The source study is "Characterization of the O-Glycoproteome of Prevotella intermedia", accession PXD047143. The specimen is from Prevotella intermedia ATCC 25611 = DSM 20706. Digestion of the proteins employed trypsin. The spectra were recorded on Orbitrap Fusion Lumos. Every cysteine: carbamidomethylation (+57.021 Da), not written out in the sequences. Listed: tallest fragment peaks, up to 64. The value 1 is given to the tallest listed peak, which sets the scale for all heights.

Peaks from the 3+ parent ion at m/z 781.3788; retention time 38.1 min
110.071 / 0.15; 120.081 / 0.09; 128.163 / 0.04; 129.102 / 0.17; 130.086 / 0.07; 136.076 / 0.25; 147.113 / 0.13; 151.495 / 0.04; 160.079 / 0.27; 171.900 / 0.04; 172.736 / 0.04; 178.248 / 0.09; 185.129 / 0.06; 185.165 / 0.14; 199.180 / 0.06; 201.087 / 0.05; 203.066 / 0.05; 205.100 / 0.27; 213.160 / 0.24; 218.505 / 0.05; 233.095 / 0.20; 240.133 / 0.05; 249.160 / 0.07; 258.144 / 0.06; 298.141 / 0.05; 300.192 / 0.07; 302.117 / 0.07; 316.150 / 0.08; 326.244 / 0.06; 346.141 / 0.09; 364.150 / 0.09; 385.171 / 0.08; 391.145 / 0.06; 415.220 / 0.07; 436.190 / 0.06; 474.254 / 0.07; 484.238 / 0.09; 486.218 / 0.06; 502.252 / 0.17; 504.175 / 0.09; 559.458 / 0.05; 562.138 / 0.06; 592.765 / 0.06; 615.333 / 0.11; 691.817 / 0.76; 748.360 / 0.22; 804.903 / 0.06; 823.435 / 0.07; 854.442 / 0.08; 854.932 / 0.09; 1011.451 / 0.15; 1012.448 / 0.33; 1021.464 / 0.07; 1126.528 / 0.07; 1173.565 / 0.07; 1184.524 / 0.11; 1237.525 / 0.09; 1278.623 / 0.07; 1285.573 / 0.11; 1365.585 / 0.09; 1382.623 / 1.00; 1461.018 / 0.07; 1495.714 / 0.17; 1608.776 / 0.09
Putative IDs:
1) MTSDSIVIIPTYNEKENMEK, 0.90
Theoretical neutral mass: 2341.1181 Da; Error: -1.5 ppm; Matched intensity: 62%; Bond coverage: 9 of 19; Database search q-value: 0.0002; Neutral mass: 2341.115 Da; Order taken from the database: M1-T2, S3-I6, N13-E19
Peaks accounted for: 147.11 y1; 1021.46 y8; 1184.52 y9; 592.77 y9^2+; 1285.57 y10; 1382.62 y11; 691.82 y11^2+; 1495.71 y12; 748.36 y12^2+; 1608.78 y13; 804.90 y13^2+; 854.44 y14^2+; 233.10 b2; 129.10 y1-H2O; 130.09 y1-NH3; 258.14 y2-H2O; 1365.59 y11-NH3; 302.12 b3-H2O; 504.18 b5-H2O; 205.10 a2; 185.17 internal IV-CO; 203.07 internal SD; 213.16 internal IV; 298.14 internal DSI-H2O; 300.19 internal SIV; 316.15 internal DSI; 326.24 internal IVI; 391.15 internal TSDS; 415.22 internal DSIV; 136.08 Y immonium